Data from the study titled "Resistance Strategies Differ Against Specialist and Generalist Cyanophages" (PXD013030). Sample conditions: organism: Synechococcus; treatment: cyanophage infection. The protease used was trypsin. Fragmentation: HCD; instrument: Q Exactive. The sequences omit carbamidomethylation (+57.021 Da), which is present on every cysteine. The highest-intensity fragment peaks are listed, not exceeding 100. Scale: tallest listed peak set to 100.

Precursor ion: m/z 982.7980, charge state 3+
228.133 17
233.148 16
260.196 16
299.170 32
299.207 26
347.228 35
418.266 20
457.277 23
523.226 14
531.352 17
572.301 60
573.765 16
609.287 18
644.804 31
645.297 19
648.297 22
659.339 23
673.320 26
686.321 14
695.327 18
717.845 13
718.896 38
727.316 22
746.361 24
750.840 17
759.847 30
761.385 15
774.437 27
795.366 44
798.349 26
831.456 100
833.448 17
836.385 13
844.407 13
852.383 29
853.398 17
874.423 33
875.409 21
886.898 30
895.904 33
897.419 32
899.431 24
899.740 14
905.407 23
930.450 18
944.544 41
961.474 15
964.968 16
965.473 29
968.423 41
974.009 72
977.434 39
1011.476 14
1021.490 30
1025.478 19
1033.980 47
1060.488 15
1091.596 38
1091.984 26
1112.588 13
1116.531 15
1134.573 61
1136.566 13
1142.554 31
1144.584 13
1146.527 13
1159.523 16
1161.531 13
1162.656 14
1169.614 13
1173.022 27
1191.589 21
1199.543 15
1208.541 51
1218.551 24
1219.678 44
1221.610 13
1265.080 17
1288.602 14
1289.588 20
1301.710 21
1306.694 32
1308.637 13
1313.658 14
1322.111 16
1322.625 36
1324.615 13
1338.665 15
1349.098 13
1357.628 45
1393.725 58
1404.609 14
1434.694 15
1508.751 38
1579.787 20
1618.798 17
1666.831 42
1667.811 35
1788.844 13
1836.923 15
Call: HIQSNHGLSGDAATEANSYIN[Deamidated]YAINALT (confidence 95%)
Formula: C126H192N36O46
Theoretical neutral mass: 2945.3791 Da
Error: -2.4 ppm
Share of listed intensity explained: 28%
Backbone bonds with an ion: 15 of 27
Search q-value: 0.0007
Stretches of unproven order: H1-D11, N21-Y22, L27-T28
Assignments: y2 = 233.148, int(AIN) = 299.170, b11^2 = 573.765, b12^2 = 609.287, b13^2 = 644.804, b14-18^2 = 686.321, b14^2 = 695.327, b15-18^2 = 750.840, b15^2 = 759.847, b16^2 = 795.366, b17^2 = 852.383, b18-18^2 = 886.898, b18^2 = 895.904, b19-18^2 = 968.423, b19^2 = 977.434, b20^2 = 1033.980, b11 = 1146.527, b22^2 = 1173.022, b12-18 = 1199.543, b23^2 = 1208.541, b24^2 = 1265.080, b13 = 1288.602, b25^2 = 1322.111, b25^2 M+1 = 1322.625, b26-17^2 = 1349.098, b26^2 = 1357.628